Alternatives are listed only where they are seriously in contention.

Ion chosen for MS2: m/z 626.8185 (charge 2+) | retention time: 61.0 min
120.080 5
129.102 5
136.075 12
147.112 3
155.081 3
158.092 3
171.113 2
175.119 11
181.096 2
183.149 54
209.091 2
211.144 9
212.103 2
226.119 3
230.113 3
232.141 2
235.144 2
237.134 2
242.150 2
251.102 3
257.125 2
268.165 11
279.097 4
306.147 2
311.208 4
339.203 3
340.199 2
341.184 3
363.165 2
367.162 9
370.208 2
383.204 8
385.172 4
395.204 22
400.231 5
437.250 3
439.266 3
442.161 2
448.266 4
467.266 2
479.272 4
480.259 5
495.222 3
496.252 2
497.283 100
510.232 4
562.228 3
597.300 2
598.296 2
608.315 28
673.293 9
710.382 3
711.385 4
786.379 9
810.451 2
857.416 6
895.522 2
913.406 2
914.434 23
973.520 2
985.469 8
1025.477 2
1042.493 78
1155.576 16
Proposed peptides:
1. PIGAGALYDYGR (0.99)
Modified residues: none; Theoretical neutral mass: 1251.6248 Da; Mass error: -1.9 ppm; Bond coverage: 11 of 11; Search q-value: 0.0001; Protein match: NADH-ubiquinone oxidoreductase chain 6 (MT-ND6, P03923); Position in protein: 139-150; Taxon: Homo sapiens; Measured neutral mass: 1251.622 Da; Specificity: one end was not made by the enzyme; Stretches of unproven order: none
Peak labels:
  175.119 y1
  232.141 y2
  395.204 y3
  510.232 y4
  673.293 y5
  786.379 y6
  857.416 y7
  914.434 y8
  985.469 y9
  1042.493 y10
  1155.576 y11
  211.144 b2
  268.165 b3
  339.203 b4
  467.266 b6
  158.092 y1-NH3
  1025.477 y10-NH3
  183.149 a2
  311.208 a4
  439.266 a6
  171.113 internal IG
  242.150 internal IGA
  251.102 internal YD-CO
  257.125 internal GAGA
  279.097 internal YD
  442.161 internal YDY
  136.075 Imm-Y

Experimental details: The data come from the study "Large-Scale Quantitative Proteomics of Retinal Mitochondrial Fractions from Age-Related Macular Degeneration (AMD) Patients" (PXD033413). Sample from Homo sapiens. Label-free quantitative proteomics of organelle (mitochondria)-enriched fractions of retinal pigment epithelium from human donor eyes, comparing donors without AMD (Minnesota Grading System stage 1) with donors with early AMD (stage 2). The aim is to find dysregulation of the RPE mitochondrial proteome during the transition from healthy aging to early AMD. Recorded for this sample: material: retinal pigment epithelium, organelle-enriched fraction; clinical group: no AMD (Minnesota Grading System stage 1). Proteins were cut into peptides with trypsin. Spectrometer: Orbitrap Fusion Lumos.